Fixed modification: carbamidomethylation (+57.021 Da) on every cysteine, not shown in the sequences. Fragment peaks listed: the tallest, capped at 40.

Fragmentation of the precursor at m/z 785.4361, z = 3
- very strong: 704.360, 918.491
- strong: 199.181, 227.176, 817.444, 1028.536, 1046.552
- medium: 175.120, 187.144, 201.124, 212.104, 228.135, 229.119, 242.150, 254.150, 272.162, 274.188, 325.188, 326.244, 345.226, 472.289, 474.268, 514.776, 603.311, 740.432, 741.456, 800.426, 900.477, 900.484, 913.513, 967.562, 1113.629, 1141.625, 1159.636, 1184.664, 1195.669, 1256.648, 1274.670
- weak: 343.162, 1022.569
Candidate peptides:
1. IIVEK(carb)NLNLDLQTLTEEAVR | 0.90
Modified residues: carbamylation on K5
Precursor mass error: +0.5 ppm
Intensity explained: 84%
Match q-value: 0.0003
Protein: Glycine--tRNA ligase beta subunit (glyS, A0AB37VI91)
Organism: Enterobacter cloacae
Order not shown by the fragments: E4-N6, L7-N8
Interpreted peaks:
y(1): 175.120
a(2): 199.181
internal VE-28: 201.124
b(2): 227.176
internal NL: 228.135
internal VE: 229.119
internal LQ: 242.150
y(2): 274.188
b(3): 326.244
internal NLD: 343.162
y(3): 345.226
y(4): 474.268
y(9)-18^2: 514.776
y(5): 603.311
y(6): 704.360
b(6): 740.432
y(7): 817.444
y(8)-18: 900.477
y(8): 918.491
b(8): 967.562
y(9)-18: 1028.536
y(9): 1046.552
y(10)-18: 1141.625
y(10): 1159.636
b(10): 1195.669
y(11)-18: 1256.648
y(11): 1274.670

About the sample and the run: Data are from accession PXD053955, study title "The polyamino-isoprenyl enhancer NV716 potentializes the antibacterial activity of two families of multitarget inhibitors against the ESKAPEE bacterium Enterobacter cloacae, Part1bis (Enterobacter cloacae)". In terms of species, the sample is from Enterobacter cloacae. Conditions of this sample: strain: ATCC 23355; material: cell lysate; extract: streptavidin enrichment of click-labelled proteins. The proteins underwent trypsin digestion. Data acquired on Q Exactive Plus. Charge deconvolution was applied to those fragments whose charge was readable.